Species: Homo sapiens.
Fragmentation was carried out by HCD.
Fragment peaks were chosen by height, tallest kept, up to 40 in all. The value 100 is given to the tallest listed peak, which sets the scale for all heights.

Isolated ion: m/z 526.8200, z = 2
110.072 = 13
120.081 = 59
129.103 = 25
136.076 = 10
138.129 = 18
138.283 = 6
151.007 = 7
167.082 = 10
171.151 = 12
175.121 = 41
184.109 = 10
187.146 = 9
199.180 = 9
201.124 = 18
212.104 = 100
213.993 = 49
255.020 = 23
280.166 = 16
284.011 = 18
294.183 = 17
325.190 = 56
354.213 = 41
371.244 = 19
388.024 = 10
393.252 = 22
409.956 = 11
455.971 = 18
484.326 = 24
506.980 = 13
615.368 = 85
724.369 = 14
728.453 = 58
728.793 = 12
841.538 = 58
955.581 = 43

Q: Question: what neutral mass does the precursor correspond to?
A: Result 1051.625 Da; calc: (m/z − 1.00728) × 2.

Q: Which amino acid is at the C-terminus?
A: R, arginine.

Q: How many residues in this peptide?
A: The peptide is 9 residues long.

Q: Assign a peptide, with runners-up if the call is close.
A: PNLLMIPVR
Conf.: confident

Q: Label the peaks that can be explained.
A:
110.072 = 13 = unassigned
120.081 = 59 = unassigned
129.103 = 25 = unassigned
136.076 = 10 = unassigned
138.129 = 18 = unassigned
138.283 = 6 = unassigned
151.007 = 7 = unassigned
167.082 = 10 = unassigned
171.151 = 12 = unassigned
175.121 = 41 = y1
184.109 = 10 = a2
187.146 = 9 = unassigned
199.180 = 9 = unassigned
201.124 = 18 = unassigned
212.104 = 100 = b2
213.993 = 49 = unassigned
255.020 = 23 = unassigned
280.166 = 16 = unassigned
284.011 = 18 = unassigned
294.183 = 17 = unassigned
325.190 = 56 = b3
354.213 = 41 = y3-NH3
371.244 = 19 = y3
388.024 = 10 = unassigned
393.252 = 22 = unassigned
409.956 = 11 = unassigned
455.971 = 18 = unassigned
484.326 = 24 = y4
506.980 = 13 = unassigned
615.368 = 85 = y5
724.369 = 14 = unassigned
728.453 = 58 = y6
728.793 = 12 = unassigned
841.538 = 58 = y7
955.581 = 43 = y8

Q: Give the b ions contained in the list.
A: b2 and b3.

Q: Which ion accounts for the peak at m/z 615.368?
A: What appears at m/z 615.368 is y5, namely the last 5 residues (MIPVR), charge 1+.

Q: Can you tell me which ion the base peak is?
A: You are looking at b2 at m/z 212.104, which corresponds to the first 2 residues (PN), charge 1+.

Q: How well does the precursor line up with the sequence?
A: We calculate m/z 526.8179, so the error is +4.0 ppm.